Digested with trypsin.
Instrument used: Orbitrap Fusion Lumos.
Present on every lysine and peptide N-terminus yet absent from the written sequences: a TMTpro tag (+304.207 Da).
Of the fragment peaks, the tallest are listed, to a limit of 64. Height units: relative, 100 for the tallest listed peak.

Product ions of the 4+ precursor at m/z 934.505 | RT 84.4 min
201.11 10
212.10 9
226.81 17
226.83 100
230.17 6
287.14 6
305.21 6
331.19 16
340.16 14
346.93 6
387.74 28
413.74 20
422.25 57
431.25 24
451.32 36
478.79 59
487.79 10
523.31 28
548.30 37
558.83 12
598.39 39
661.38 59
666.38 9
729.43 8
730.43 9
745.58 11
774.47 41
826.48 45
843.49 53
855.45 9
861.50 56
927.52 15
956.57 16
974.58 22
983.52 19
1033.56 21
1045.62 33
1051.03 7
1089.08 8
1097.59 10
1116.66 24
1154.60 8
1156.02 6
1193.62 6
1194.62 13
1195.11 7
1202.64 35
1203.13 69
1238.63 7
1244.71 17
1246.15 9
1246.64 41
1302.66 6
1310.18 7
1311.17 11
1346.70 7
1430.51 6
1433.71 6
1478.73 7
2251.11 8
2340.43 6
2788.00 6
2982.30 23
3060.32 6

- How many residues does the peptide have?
  Length: 29 residues.

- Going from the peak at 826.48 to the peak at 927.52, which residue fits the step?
  The gap amounts to 101.04; the matching residue is threonine (T) at residue mass 101.05.

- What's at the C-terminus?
  That is lysine (K).

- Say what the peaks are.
  451.32 is y1 +K, 598.39 is y2 +F, 729.43 is y3 +M, 826.48 is y4 +P, 413.74 is y4^2, 927.52 is y5 +T, 983.52 is y15^2, 1202.64 is y19^2, 1246.15 is y20^2 +S, 1310.18 is y21^2 +Q, 548.30 is b2 +NE, 661.38 is b3 +L, 774.47 is b4 +L, 861.50 is b5 +S, 974.58 is b6 +L, 1045.62 is b7 +A, 1116.66 is b8 +A, 1244.71 is b9 +Q, 1193.62 is y19-H2O^2, 843.49 is b5-H2O, 956.57 is b6-H2O, 212.10 is int. PN, 287.14 is int. AQS, 340.16 is int. PNQ, 305.21 is cleaved tag, 1203.13 is y19^2+i

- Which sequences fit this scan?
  {"NELLSLAAQSPNQVTGVRPNGLEDTPMFK": "99%"}

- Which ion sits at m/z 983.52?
  What appears at m/z 983.52 is y15^2, namely the last 15 residues (TGVRPNGLEDTPMFK), charge 2+.

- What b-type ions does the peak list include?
  b2, b3, b4, b5, b6, b7, b8 and b9.

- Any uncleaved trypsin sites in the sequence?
  Count: 0.